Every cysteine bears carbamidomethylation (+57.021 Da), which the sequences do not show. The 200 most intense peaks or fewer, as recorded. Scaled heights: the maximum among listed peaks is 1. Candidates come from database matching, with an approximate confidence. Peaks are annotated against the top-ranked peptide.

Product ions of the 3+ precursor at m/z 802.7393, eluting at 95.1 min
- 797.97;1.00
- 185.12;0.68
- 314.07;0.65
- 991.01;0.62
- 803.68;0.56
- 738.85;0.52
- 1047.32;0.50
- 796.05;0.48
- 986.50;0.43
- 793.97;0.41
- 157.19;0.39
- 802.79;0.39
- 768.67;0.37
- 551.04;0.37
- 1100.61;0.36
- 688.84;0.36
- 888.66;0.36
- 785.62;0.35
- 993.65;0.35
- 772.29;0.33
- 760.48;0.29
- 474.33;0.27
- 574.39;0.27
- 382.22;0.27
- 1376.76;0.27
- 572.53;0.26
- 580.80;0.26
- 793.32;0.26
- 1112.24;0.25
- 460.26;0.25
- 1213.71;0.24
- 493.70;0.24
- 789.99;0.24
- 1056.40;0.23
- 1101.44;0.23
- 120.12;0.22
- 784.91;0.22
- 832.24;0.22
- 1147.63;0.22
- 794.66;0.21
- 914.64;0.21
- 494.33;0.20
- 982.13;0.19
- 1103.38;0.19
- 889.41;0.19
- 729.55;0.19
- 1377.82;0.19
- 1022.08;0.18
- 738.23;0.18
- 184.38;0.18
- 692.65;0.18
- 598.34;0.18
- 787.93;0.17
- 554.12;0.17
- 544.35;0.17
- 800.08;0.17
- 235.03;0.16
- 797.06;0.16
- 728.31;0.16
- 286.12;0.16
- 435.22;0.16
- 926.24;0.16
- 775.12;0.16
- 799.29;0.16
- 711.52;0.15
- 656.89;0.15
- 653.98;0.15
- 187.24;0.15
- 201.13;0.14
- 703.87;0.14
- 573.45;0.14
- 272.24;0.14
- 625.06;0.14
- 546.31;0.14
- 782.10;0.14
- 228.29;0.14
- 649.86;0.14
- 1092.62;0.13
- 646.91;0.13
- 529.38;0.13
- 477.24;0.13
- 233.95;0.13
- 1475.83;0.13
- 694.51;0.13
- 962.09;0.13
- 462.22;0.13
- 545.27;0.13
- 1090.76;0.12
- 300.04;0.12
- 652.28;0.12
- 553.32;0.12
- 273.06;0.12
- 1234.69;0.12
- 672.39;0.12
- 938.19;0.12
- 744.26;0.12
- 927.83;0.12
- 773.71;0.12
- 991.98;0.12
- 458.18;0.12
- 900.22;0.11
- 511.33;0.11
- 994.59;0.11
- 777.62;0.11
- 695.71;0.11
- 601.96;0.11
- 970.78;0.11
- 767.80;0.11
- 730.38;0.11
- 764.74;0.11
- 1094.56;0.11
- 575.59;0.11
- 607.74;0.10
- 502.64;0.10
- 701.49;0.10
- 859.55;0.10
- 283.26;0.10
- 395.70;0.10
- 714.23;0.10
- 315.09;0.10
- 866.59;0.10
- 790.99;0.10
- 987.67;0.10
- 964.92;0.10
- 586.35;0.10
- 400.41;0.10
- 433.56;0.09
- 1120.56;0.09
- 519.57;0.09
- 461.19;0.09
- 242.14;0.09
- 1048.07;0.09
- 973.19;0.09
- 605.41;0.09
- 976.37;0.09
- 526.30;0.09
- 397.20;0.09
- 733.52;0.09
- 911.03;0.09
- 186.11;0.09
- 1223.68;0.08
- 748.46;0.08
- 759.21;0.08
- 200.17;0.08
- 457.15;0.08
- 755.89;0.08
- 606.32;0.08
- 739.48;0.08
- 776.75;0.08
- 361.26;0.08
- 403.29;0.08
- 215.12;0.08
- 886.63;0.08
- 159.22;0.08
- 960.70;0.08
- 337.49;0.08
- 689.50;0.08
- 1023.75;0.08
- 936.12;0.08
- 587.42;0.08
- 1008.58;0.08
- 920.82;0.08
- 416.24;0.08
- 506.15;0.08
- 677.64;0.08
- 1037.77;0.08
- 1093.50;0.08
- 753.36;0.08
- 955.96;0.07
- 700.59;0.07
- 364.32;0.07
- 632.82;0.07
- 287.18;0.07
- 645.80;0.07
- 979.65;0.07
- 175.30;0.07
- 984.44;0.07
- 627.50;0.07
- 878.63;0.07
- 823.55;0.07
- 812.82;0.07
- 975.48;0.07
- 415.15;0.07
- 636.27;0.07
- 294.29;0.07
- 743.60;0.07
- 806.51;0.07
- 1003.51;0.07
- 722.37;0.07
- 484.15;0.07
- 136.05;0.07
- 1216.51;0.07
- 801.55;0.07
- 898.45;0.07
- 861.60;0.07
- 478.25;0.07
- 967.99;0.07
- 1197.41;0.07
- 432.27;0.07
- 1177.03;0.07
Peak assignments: y1 +R (175.30) | y5 (477.24) | y6 +Q (605.41) | y9 +PFH (986.50) | y10 +N (1100.61) | y10++ (551.04) | y11 +L (1213.71) | y12 +Y (1376.76) | y12++ (688.84) | y13 +V (1475.83) | y13++ (738.85) | y15++ +NW (888.66) | y16++ +F (962.09) | y18++ +LG (1047.32) | b2 +IA (185.12) | b3 +E (314.07) | b5 +LG (484.15) | b11++ (653.98) | a2 (157.19) | a3 (286.12) | imm(F) (120.12) | imm(Y) (136.05) | imm(W) (159.22) | y9 isotope (987.67) | y10 isotope (1101.44) | y12 isotope (1377.82)
Likeliest peptide: IAELGFNWVYLNPFHQTGGSR [99%]
Modified residues: none
Precursor error: +1.8 ppm
Explained intensity: 22%
Backbone bonds with an ion: 12 of 20
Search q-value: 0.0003
Source protein: Alpha-1,4-glucan:maltose-1-phosphate maltosyltransferase (glgE, A0A1S1P9N9)
Protein positions: 55-75
Taxon: Methylorubrum extorquens
Precursor neutral mass: 2405.196 Da
Order not fixed by the main ion series: I1-A2, L4-G5, N7-W8, P13-H15, T17-S20

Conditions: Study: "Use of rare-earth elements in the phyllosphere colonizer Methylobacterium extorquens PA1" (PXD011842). Sample species: Methylorubrum extorquens PA1. The study examines how rare-earth elements such as La3+ regulate methanol dehydrogenases and other proteins in the phyllosphere bacterium Methylobacterium extorquens PA1. Proteomes of bacteria recovered from Arabidopsis thaliana leaves (in planta) were compared with those of bacteria grown on plates, and La3+-regulated proteins were identified in defined media. The sample: strain: PA1; material: bacterial cells; setting: in planta (Arabidopsis thaliana phyllosphere). Peptides were generated by digestion with trypsin. MS/MS on Orbitrap Fusion, fragmentation by HCD. MS2 resolution: low (0.5 m/z tolerance).